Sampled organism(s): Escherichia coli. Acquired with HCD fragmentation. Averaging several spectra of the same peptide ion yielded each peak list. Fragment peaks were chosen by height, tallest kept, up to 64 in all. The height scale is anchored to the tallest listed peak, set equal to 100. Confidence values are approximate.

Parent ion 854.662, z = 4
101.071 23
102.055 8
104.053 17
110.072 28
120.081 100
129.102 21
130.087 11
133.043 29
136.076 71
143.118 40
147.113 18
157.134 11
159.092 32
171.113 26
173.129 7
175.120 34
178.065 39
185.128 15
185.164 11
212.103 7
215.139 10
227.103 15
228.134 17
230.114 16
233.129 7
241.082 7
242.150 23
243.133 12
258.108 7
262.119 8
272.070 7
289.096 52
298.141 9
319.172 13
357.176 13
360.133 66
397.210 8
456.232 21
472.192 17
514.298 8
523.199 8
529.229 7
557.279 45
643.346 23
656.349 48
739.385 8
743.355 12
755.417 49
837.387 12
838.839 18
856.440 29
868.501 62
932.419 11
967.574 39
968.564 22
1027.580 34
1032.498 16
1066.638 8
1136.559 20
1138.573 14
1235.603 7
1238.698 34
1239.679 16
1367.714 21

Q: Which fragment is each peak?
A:
175.120,y1 +R
319.172,y3 +SG
456.232,y4 +H
557.279,y5 +T
656.349,y6 +V
755.417,y7 +V
868.501,y8 +L
967.574,y9 +V
1066.638,y10 +V
1238.698,y12 +GD
1367.714,y13 +E
289.096,b2 +C(cam)Q
360.133,b3 +A
523.199,b4 +Y
472.192,b8^2
739.385,y14-18^2
272.070,b2-17
838.839,b15-18^2
133.043,a1
230.114,int(QE-28)
242.150,int(LQ)
258.108,int(QE)
101.071,Q immonium
102.055,E immonium
104.053,M immonium
110.072,H immonium
136.076,Y immonium
968.564,y9 13C

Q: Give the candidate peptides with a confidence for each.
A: C(cam)QAYPDAHIMMMSASLLQEGDVVLVVTHSGR (prob. 0.99)

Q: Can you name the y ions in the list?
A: y1, y3, y4, y5, y6, y7, y8, y9, y10, y12 and y13.

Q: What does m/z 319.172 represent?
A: The peak at m/z 319.172 is assigned to y3, which represents the last 3 residues (SGR), charge 1+.

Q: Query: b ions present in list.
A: b2, b3, b4 and b8.

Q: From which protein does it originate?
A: HTH-type transcriptional regulator RpiR (rpiR, P0ACS7), residues 170 to 200.